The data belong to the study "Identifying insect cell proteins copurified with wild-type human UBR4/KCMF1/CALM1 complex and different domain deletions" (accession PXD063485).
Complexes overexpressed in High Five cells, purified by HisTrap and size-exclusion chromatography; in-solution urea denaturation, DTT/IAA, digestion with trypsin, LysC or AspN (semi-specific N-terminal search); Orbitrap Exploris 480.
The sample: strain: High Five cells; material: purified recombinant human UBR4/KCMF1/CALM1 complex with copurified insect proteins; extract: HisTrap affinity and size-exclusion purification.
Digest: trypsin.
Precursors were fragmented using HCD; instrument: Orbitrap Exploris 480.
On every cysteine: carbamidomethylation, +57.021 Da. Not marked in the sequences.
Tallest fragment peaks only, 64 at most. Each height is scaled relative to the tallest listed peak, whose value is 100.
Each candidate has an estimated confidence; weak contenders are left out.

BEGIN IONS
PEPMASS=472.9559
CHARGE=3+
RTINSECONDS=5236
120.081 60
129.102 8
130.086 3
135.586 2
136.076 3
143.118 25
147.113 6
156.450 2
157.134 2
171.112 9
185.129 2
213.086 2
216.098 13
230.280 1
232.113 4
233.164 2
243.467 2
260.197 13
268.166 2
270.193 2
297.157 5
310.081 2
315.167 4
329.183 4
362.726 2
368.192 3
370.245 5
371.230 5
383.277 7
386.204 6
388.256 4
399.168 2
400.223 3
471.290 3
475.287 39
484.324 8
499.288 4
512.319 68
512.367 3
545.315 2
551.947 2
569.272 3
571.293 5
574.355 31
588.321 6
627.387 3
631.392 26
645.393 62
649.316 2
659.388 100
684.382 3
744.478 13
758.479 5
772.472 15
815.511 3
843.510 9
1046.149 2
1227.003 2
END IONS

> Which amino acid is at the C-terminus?
K (lysine).

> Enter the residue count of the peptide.
It contains 12 residues.

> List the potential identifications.
RILEFIAVSQLK
Confidence in the match: very strong

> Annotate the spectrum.
147.113  y1
260.197  y2
388.256  y3
475.287  y4
574.355  y5
645.393  y6
758.479  y7
270.193  b2
383.277  b3
512.319  b4
659.388  b5
772.472  b6
843.510  b7
129.102  y1-H2O
130.086  y1-NH3
370.245  y3-H2O
371.230  y3-NH3
627.387  y6-H2O
484.324  a4
631.392  a5
744.478  a6
815.511  a7
143.118  int. AV-CO
157.134  int. IA-CO
171.112  int. AV
185.129  int. IA
216.098  int. SQ
297.157  int. VSQ-H2O
315.167  int. VSQ
329.183  int. SQL
386.204  int. AVSQ
120.081  imm(F)